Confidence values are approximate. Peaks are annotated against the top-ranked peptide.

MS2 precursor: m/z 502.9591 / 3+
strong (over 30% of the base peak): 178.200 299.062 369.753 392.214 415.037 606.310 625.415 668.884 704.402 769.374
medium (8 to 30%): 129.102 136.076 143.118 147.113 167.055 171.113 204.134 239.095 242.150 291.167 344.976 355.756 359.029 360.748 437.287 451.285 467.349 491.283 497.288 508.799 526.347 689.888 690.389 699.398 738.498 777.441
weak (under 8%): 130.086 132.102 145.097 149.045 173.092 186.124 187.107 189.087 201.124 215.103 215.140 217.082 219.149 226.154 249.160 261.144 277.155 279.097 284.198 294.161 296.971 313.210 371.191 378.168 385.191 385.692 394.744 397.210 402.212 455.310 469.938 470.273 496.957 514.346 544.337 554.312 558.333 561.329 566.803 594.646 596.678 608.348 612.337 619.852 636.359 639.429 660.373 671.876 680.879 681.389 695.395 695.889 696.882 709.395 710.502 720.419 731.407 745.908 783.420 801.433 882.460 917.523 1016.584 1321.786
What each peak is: 147.113 y1 | 204.134 y2 | 291.167 y3 | 392.214 y4 | 491.283 y5 | 606.310 y6 | 769.374 y7 | 385.191 y7++ | 882.460 y8 | 612.337 y11++ | 668.884 y12++ | 704.402 y13++ | 469.938 y13+++ | 171.113 b2 | 284.198 b3 | 625.415 b6 | 313.210 b6++ | 738.498 b7 | 369.753 b7++ | 451.285 b8++ | 1016.584 b9 | 508.799 b9++ | 558.333 b10++ | 680.879 b13++ | 129.102 y1-H2O | 130.086 y1-NH3 | 186.124 y2-H2O | 187.107 y2-NH3 | 660.373 y12-NH3++ | 695.395 y13-H2O++ | 695.889 y13-NH3++ | 360.748 b7-H2O++ | 671.876 b13-H2O++ | 143.118 a2 | 710.502 a7 | 496.957 precursor-H2O+++ | 497.288 precursor-NH3+++ | 189.087 internal-TS | 201.124 internal-VT | 215.103 internal-DV | 249.160 internal-IY-CO | 277.155 internal-IY | 279.097 internal-YD | 378.168 internal-YDV | 455.310 internal-IRGK | 136.076 Imm-Y | 470.273 y13+++ M+1
Assignment: VAIRGKIYDVTSGK
Match confidence: confident
Could also be: n/a
Modifications: none
Formula: C67H115N19O20
Monoisotopic mass: 1505.8566 Da
Backbone bonds with an ion: 11 of 13
Protein: Cytochrome b5 heme-binding domain-containing protein (LOC112284784, A9SBU3)
Location: 26-39
Taxon: Physcomitrium patens
Observed mass: 1505.855 Da
Order not fixed by the main ion series: R4-K6

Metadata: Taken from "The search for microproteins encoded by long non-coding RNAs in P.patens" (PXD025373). Species of origin: Physcomitrium patens. Experimental condition: material: gametophore; extract: endogenous peptides. These are peptides measured without any protease digest. How were the spectra acquired? On Q Exactive HF, using HCD.